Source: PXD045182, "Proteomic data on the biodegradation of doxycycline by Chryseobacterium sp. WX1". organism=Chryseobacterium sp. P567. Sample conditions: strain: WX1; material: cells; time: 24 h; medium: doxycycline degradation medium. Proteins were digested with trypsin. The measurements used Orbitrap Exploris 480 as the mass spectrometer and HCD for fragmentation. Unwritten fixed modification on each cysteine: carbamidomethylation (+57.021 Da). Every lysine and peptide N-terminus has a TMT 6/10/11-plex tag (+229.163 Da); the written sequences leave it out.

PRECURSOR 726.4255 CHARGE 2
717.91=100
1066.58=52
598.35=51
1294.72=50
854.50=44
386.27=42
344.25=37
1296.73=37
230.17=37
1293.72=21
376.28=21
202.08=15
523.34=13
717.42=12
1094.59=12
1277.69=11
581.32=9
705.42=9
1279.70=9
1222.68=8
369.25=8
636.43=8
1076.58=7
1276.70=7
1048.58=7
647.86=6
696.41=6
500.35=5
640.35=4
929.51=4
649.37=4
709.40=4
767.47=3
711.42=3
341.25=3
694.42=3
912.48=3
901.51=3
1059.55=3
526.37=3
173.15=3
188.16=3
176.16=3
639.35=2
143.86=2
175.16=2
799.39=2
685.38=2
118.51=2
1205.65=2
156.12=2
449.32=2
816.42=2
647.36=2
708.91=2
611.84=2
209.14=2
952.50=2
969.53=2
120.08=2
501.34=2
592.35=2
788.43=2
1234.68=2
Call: RPDSMLFK (0.99)
Modifications: only the fixed ones; Error: -0.5 ppm; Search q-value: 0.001; Order not fixed by the main ion series: none
Fragment matches: Imm-F (120.08), cleaved tag (230.17), y1 (376.28), b1 (386.27), y2 (523.34), b3-NH3 (581.32), b3 (598.35), y3 (636.43), b4 (685.38), precursor-H2O++ (717.42), precursor-NH3++ (717.91), y4 (767.47), a5 (788.43), b5-NH3 (799.39), b5 (816.42), y5 (854.50), a6 (901.51), b6-NH3 (912.48), b6 (929.51), y6-NH3 (952.50), y6 (969.53), y7-H2O (1048.58), b7-NH3 (1059.55), y7 (1066.58), b7 (1076.58)